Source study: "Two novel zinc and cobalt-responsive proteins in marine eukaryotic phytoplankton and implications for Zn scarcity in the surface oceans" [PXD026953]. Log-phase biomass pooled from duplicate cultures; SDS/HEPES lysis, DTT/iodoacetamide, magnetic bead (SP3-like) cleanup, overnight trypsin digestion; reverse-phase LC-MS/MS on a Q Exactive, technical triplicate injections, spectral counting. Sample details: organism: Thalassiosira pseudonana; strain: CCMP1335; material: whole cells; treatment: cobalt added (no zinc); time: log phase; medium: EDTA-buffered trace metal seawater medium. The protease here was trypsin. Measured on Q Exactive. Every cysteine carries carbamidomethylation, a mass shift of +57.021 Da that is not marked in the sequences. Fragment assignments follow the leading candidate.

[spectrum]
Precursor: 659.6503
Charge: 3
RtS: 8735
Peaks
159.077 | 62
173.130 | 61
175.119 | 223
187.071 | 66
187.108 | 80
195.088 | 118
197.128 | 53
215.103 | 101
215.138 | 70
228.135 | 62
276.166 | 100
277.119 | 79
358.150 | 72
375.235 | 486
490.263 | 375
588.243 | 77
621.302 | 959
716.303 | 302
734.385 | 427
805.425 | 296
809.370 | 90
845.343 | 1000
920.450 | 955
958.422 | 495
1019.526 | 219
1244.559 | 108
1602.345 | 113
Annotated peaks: b_8 (845.343); y_5 (621.302); y_8 (920.450); b_9 (958.422); y_3 (375.235); y_6 (734.385); y_4 (490.263); b_7 (716.303); y_7 (805.425); y_1 (175.119); y_9 (1019.526); b_2 (195.088); internal-VD (215.103); y_2 (276.166); internal-VD-CO (187.108); b_5 (588.243); b_3 (358.150); internal-EG (187.071); internal-EG-CO (159.077)
Proposed sequence: GHYTEGAELVDAIMDVTR
ID confidence: 99%
Theoretical neutral mass: 1975.9309 Da; Precursor error: -0.9 ppm; Intensity explained: 91%; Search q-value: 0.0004; Neutral mass: 1975.929 Da; Residues the ladder does not order: G1-H2, T4-E5, G6-A7